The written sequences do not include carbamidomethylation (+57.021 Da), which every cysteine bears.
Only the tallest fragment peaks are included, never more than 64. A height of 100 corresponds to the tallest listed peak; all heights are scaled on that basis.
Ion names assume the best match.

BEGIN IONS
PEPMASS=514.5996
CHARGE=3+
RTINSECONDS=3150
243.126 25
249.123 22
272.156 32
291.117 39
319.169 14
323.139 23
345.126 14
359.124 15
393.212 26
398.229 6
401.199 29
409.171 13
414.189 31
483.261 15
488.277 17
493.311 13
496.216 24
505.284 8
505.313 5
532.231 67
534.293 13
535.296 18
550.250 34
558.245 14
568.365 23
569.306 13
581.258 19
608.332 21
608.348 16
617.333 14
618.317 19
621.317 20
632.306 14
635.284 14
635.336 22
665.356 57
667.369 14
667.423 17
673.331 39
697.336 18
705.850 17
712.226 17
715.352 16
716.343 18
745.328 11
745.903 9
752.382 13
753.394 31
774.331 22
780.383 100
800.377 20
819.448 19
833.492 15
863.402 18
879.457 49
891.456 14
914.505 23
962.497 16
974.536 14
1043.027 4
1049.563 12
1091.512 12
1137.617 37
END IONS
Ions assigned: y(4) at 493.311, b(5)-H2O at 532.231, b(5) at 550.250, y(5) at 608.348, y(6) at 665.356, y(13)-H2O²⁺ at 705.850, y(7) at 780.383, y(8) at 879.457, y(9)-H2O at 974.536, y(10) at 1049.563
Ranking: {"LEYSGLVDGDAKFK": 0.99}
Chemical formula: C70H108N16O23; Error: -0.2 ppm; Cleavages seen: 7 of 13; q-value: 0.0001; Protein: Outer membrane protein beta-barrel domain-containing protein (Fjoh_2314, A5FHH3); Residues the ladder does not order: L1-S4, A11-K14

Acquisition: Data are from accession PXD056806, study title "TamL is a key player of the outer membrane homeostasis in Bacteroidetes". The sample was prepared from Flavobacterium johnsoniae. Sample details: medium: CYE medium. The peptides result from digestion with trypsin. Measurements were performed with timsTOF Pro as the instrument.